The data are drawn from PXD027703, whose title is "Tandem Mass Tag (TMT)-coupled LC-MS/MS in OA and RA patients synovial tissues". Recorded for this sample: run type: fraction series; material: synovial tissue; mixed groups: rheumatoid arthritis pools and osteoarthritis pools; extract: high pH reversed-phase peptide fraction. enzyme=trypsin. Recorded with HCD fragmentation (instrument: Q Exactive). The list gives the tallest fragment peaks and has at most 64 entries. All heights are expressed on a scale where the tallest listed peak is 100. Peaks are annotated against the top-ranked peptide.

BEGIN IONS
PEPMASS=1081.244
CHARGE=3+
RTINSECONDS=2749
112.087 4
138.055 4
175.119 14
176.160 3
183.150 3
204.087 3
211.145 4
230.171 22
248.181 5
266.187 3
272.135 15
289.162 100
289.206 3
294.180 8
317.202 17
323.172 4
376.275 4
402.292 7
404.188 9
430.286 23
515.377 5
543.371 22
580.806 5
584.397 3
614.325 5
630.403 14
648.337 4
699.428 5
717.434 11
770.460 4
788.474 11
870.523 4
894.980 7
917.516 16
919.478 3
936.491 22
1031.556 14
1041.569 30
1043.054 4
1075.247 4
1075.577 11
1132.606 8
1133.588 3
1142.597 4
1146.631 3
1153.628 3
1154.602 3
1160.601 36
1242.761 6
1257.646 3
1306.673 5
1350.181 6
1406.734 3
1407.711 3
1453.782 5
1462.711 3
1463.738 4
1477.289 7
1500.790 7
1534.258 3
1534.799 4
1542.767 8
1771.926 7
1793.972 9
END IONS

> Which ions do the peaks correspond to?
Imm-R-NH3 (112.09) | y_1 (175.12) | int(PL-CO) (183.15) | int(PL) (211.15) | intact tag (230.17) | y_2-NH3 (272.14) | y_2 (289.16) | a_1 (289.21) | int(PPV) (294.18) | b_1 (317.20) | int(PPQ) (323.17) | a_2 (402.29) | y_3 (404.19) | b_2 (430.29) | a_3 (515.38) | b_3 (543.37) | y_5 (614.33) | b_4 (630.40) | int(PPQPIN[+0.9840]) (648.34) | b_5-H2O (699.43) | b_5 (717.43) | b_6-H2O (770.46) | b_6 (788.47) | y_15++ (894.98) | b_7 (917.52) | y_8 (936.49) | b_8 (1031.56) | y_18++ (1041.57) | precursor-H2O+++ (1075.25) | precursor-NH3+++ (1075.58) | a_9 (1132.61) | b_9-H2O (1142.60) | b_19++ (1153.63) | y_20-NH3++ (1154.60) | b_9 (1160.60) | b_10 (1257.65) | y_23++ (1306.67) | y_24++ (1350.18) | y_25++ (1406.73) | b_12 (1453.78) | y_12-NH3 (1462.71) | b_25++ (1477.29) | y_15-NH3 (1771.93)

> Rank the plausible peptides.
1. [+229.1629]-SLLSSAENEPPVPLVSNWRPPQPIN[+0.9840]NR [high]

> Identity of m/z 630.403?
The signal at m/z 630.403 is annotated b_4: the first 4 residues (SLLS), charge 1+.